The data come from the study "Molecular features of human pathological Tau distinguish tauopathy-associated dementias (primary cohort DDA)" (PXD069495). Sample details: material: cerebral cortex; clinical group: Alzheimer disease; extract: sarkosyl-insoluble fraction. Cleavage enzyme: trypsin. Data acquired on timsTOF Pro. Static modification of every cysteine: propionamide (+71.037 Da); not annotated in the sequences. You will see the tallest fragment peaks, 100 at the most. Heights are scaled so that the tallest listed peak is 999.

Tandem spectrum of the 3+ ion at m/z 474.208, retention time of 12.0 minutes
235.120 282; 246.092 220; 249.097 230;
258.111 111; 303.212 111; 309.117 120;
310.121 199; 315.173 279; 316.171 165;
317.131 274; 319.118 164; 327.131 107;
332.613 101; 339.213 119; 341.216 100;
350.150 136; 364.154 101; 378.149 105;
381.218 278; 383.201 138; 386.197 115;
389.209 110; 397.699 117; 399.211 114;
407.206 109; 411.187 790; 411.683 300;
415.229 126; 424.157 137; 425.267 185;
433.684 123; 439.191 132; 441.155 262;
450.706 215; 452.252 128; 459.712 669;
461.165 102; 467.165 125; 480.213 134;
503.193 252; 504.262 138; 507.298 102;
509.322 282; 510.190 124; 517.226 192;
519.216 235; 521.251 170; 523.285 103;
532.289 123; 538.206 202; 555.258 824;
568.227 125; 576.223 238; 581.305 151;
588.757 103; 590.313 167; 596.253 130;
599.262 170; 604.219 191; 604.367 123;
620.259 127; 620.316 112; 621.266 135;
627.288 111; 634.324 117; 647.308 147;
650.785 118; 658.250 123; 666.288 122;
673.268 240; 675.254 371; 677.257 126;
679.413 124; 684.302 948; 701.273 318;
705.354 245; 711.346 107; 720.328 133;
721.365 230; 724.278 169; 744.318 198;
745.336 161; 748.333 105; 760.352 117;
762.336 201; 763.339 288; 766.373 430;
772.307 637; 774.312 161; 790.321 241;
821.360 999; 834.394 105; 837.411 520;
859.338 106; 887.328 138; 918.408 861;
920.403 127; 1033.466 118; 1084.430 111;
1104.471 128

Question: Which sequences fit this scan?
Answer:
* CAAADPHECYAK (99%)

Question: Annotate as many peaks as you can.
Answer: {"821.36": "y6", "684.30": "y5", "918.41": "y7", "555.26": "y4", "411.19": "y6^2+", "459.71": "y7^2+", "772.31": "internal-PHECYA", "701.27": "internal-PHECY", "381.22": "y3", "317.13": "b3", "441.16": "internal-HEC", "503.19": "b5", "246.09": "b2", "450.71": "y7-H2O^2+", "538.21": "internal-PHEC", "517.23": "y8^2+", "604.22": "internal-HECY", "1104.47": "y9", "433.68": "b8^2+", "666.29": "y5-H2O", "258.11": "internal-AAD"}